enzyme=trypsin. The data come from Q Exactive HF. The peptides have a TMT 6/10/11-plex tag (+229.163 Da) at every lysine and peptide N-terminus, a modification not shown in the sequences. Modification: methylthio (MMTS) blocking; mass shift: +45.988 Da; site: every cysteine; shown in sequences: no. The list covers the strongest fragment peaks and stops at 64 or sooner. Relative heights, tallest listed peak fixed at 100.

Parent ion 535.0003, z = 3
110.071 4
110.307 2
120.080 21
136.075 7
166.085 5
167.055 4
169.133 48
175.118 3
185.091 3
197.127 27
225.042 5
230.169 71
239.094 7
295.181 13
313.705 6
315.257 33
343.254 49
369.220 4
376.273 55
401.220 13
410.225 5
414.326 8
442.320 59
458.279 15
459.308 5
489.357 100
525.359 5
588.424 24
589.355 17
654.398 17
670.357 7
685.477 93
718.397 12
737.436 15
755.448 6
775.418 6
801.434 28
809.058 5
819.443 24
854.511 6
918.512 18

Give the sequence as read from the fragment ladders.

The precursor at m/z 535.0003, charge 3+, has a neutral mass of 1601.979 Da.

The y ladder begins at 19.018 (water plus a proton) and is read from the C-terminus:
y1 376.273: +357.255 = K(+229.16)
y2 489.357: +113.084 = L/I
y3 588.424: +99.067 = V
y4 685.477: +97.053 = P
What remains between the final y ion and the whole peptide (MH+)? 917.51 = unidentified residues

From the N-terminus, the b series, with one proton (1.007) as its origin:
b1 343.254: +342.247 = L/I with the terminal +229.16
b2 442.320: +99.066 = V
b3 589.355: +147.035 = M(+15.99)
b4 718.397: +129.042 = E
b5 819.443: +101.046 = T
b6 918.512: +99.069 = V

Answer: the peptide is IVM[Oxidation]ETVPVLK, with calculated mass 1601.983 Da. The masses do not tell L from I, so that choice is not read from the ladders.

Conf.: confident, 99%
Matched peaks: {"169.133": "internal VP-CO", "197.127": "internal VP", "230.169": "intact tag", "315.257": "a1", "343.254": "b1", "376.273": "y1", "414.326": "a2", "442.320": "b2", "489.357": "y2", "525.359": "b3-CH4SO", "588.424": "y3", "589.355": "b3", "654.398": "b4-CH4SO", "685.477": "y4", "718.397": "b4", "755.448": "b5-CH4SO", "801.434": "b5-H2O", "819.443": "b5", "854.511": "b6-CH4SO", "918.512": "b6"}